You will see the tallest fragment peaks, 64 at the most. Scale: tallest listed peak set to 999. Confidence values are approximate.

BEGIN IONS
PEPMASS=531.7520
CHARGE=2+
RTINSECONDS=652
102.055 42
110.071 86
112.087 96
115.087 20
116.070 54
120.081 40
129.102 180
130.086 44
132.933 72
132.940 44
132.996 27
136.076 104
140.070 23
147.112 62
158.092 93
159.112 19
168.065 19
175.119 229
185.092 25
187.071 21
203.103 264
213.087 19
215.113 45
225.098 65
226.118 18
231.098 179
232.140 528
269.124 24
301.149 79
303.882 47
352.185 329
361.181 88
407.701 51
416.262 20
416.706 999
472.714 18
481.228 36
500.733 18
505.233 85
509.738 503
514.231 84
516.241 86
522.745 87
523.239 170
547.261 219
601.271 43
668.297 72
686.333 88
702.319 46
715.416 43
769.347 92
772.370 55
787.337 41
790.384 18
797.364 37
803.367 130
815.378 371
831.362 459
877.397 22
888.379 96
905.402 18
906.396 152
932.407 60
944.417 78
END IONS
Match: TEERWEGR, high
Mods: none
Elemental formula: C44H67N15O16
Precursor error: +0.4 ppm
Explained intensity: 67%
Source protein: Titin (TTN, Q8WZ42)
Protein positions: 372-379
Residues whose order the peaks leave open: none
Peak assignments: {"y6++": 416.706, "y2": 232.140, "b6": 831.362, "y6-NH3": 815.378, "y5++": 352.185, "a2": 203.103, "y1": 175.119, "y4": 547.261, "b2": 231.098, "parent-NH3++": 523.239, "a6": 803.367, "b7": 888.379, "imm(R-NH3)": 112.087, "y1-NH3": 158.092, "y3": 361.181, "y5-NH3": 686.333, "parent-H2O++": 522.745, "b4": 516.241, "y7-NH3": 944.417, "y6-H2O++": 407.701, "b5": 702.319, "y2-NH3": 215.113, "int(EERW)": 601.271, "imm(E)": 102.055, "y7++": 481.228, "int(EG)": 187.071, "b2-H2O": 213.087, "y7-NH3++": 472.714}

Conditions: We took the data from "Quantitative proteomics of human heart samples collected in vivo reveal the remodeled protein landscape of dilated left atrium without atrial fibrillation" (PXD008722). Species: Homo sapiens. Proteolysis: trypsin. Instrument used: Q Exactive. Fragmentation used: HCD.